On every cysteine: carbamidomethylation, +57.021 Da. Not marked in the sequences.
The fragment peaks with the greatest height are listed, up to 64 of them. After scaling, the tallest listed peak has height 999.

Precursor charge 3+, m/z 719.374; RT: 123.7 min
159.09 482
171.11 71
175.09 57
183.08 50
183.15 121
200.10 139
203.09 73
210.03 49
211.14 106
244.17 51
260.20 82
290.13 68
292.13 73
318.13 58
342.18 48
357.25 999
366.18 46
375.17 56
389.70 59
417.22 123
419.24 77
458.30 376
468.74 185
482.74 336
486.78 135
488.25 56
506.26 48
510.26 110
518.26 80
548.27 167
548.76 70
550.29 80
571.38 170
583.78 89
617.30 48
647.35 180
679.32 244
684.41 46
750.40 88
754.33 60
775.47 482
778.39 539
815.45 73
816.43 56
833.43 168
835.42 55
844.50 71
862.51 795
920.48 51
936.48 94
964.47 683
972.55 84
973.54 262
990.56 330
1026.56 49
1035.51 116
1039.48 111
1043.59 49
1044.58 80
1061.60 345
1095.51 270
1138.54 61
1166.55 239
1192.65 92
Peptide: MPLAHEVWMAQSGFLTPLK
Estimated probability: 0.99
Modified residues: none; Elemental formula: C100H154N24O25S2; Measured neutral mass: 2155.100 Da; Residues whose order the peaks leave open: M1-L3, A4-E6, G13-F14, L18-K19
Marked peaks: 357.25 is y3; 862.51 is y8; 964.47 is b8; 778.39 is b7; 775.47 is y7; 159.09 is immonium W; 458.30 is y4; 1061.60 is y10; 482.74 is b8^2+; 990.56 is y9; 1095.51 is b9; 973.54 is y9-NH3; 679.32 is b6; 1166.55 is b10; 647.35 is int(PLAHEV); 571.38 is y5; 200.10 is int(AQ); 486.78 is y9-H2O^2+; 183.15 is int(PL-CO); 211.14 is int(PL); 936.48 is a8; 1192.65 is y11; 583.78 is b10^2+; 750.40 is a7; 972.55 is y9-H2O; 260.20 is y2; 1044.58 is y10-NH3; 292.13 is int(SGF); 203.09 is int(MA); 844.50 is y8-H2O; 290.13 is int(WM-CO); 389.70 is b7^2+; 318.13 is int(WM); 175.09 is int(MA-CO); 1043.59 is y10-H2O; 342.18 is b3; 366.18 is int(HEV)

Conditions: Proteins were subjected to digestion with trypsin. MS/MS acquired on Q Exactive.